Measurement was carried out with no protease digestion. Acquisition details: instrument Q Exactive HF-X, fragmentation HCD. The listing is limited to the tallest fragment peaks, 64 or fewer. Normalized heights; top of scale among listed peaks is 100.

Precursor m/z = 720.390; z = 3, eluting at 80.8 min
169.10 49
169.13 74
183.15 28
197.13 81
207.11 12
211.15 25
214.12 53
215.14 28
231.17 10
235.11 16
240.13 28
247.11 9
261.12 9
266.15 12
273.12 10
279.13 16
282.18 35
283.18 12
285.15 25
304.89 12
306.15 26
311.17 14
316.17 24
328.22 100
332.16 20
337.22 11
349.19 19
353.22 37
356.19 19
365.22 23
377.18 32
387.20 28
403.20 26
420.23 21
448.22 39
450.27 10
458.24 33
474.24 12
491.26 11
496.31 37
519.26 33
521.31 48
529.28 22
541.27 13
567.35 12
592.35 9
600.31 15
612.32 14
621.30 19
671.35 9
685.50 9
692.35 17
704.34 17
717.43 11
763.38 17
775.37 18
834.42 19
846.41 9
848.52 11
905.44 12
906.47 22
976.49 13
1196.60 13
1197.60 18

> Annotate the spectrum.
y2+ at 231.17 | y3+ at 328.22 | y5+ at 496.31 | y6+ at 567.35 | y9+ at 848.52 | b3+ at 214.12 | b4+ at 377.18 | b5+ at 448.22 | b6+ at 519.26 | b8+ at 763.38 | b9+ at 834.42 | b10+ at 905.44 | b11+ at 976.49 | a4+ at 349.19 | a6+ at 491.26 | internal-AAP at 240.13 | internal-PAP at 266.15 | internal-API at 282.18 | internal-AAY at 306.15 | internal-AAPA at 311.17 | internal-APF at 316.17 | internal-APIA at 353.22 | internal-PAPV at 365.22 | internal-AAPF at 387.20 | internal-YAAP at 403.20 | internal-PIAAP at 450.27 | internal-PFAAA at 458.24 | internal-PIAAPA at 521.31 | internal-PFAAAY at 621.30

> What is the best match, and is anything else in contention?
AAAYAAPFAAAYTAPIAAPAPVL (99%)

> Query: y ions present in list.
y2, y3, y5, y6 and y9.

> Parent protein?
Cuticle protein 16.5 (HERILL_LOCUS5705, A0A7R8UL81), residues 105 to 127; number of other genes with the same peptide: 2.

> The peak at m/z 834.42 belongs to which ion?
The ion at m/z 834.42 is b9+, corresponding to the first 9 residues (AAAYAAPFA), charge 1+.

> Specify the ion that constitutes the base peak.
The peak at m/z 328.22 is the ion y3+, which here means the last 3 residues (PVL), charge 1+.